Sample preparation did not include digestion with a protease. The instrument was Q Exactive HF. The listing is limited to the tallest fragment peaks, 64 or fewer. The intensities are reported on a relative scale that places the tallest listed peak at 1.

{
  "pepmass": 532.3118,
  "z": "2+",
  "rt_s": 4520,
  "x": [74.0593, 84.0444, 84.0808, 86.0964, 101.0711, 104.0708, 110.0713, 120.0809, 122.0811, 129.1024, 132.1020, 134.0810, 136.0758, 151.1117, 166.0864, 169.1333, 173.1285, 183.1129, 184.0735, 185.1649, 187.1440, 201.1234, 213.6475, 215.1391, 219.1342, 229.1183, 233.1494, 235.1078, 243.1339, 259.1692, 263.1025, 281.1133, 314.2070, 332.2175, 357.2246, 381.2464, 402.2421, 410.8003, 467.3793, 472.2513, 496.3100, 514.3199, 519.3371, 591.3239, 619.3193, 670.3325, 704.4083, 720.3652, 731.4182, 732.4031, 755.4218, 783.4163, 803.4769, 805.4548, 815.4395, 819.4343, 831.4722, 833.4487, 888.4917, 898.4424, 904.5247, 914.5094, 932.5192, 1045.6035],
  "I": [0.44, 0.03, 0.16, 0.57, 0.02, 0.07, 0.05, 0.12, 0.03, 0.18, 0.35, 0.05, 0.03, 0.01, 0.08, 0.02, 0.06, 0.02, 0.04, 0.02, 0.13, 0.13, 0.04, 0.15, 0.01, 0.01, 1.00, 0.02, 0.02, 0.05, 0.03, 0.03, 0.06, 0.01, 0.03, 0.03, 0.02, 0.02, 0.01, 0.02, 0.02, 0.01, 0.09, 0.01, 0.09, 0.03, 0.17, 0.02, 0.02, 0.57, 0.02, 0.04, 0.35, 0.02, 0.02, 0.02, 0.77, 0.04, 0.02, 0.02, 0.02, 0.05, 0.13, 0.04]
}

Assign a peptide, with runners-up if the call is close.
SIRDFLVTL
Chance of being right: 99%

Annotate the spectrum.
{"y2": 233.1494, "b7": 831.4722, "imm L/I": 86.0964, "b6": 732.4031, "imm T": 74.0593, "y1": 132.1020, "a7": 803.4769, "a6": 704.4083, "y2-H2O": 215.1391, "b2": 201.1234, "b8": 932.5192, "imm F": 120.0809, "b5": 619.3193, "a2": 173.1285, "y3-H2O": 314.2070, "b8-H2O": 914.5094, "b3": 357.2246, "internal DF": 263.1025, "internal DF-CO": 235.1078, "b4": 472.2513, "b2-H2O": 183.1129, "a8": 904.5247, "a5": 591.3239, "y3": 332.2175}

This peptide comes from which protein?
Receptor-type tyrosine-protein phosphatase epsilon (PTPRE, P23469, Homo sapiens), residues 565 to 573.